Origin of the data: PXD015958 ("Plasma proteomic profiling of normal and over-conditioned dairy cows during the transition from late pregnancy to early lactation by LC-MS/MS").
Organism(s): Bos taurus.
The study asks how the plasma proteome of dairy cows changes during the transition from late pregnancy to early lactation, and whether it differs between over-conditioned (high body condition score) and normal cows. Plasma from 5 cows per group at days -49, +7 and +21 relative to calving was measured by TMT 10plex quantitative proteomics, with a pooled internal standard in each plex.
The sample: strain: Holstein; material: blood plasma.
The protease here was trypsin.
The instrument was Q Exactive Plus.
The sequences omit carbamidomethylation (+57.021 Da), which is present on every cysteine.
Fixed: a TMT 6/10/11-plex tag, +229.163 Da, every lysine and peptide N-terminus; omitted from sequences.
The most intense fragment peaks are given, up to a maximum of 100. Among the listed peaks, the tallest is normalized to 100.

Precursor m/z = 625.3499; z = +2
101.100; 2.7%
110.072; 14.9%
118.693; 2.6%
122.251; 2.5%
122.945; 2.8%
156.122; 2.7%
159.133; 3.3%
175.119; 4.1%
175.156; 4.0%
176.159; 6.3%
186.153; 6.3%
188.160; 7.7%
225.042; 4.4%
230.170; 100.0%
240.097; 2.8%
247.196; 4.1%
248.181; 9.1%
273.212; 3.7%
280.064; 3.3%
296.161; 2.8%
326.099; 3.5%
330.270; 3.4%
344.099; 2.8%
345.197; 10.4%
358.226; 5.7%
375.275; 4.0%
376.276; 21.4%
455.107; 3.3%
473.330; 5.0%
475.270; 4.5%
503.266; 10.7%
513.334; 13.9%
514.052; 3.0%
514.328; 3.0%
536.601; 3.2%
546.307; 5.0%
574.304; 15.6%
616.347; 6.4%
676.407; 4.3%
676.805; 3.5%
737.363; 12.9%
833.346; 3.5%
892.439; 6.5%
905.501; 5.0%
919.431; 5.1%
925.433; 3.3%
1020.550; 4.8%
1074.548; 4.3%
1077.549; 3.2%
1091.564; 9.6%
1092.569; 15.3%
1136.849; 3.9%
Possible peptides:
  DGTAYHK - 0.98
Formula: C50[13C]8H90N12[15N]2O16
Monoisotopic mass: 1248.6868 Da
Intensity explained: 55%
Bonds covered: 5 of 6
Protein match: Complement factor B (CFB, P81187)
Location: 486-492
Taxon: Bos taurus
Peaks accounted for:
376.28	y1
513.33	y2
905.50	y6
345.20	b1
503.27	b3
574.30	b4
737.36	b5
475.27	a3
546.31	a4
616.35	p-H2O++
110.07	imm. H
230.17	whole tag